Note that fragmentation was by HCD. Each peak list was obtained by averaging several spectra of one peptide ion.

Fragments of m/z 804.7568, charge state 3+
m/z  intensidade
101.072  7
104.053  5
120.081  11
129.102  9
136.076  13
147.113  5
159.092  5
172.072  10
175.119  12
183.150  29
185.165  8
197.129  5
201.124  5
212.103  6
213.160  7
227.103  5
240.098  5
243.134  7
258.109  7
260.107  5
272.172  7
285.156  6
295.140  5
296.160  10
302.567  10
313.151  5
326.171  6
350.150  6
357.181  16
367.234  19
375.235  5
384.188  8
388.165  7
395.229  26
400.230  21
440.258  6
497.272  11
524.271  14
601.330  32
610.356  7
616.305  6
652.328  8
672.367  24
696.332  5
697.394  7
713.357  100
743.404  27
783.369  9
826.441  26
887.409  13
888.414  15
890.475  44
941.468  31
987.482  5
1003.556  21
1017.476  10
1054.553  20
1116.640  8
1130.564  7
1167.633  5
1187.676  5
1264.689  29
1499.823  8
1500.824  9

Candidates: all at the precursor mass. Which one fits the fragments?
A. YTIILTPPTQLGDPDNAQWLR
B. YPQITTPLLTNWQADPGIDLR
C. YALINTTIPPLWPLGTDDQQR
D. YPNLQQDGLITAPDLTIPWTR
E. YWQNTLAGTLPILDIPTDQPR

YWQNTLAGTLPILDIPTDQPR, labeled E. For the b and y ions, the match counts are 1 for A, 1 for B, 3 for C, 3 for D and 12 for E.

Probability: 99%
Annotated peaks: 175.119: y1 | 272.172: y2 | 400.230: y3 | 616.305: y5 | 713.357: y6 | 357.181: y6²⁺ | 826.441: y7 | 941.468: y8 | 1054.553: y9 | 1167.633: y10 | 1264.689: y11 | 350.150: b2 | 696.332: y6-NH3 | 1017.476: b9-H2O | 1130.564: b10-H2O | 326.171: int(DIP) | 101.072: imm. Q | 136.076: imm. Y | 159.092: imm. W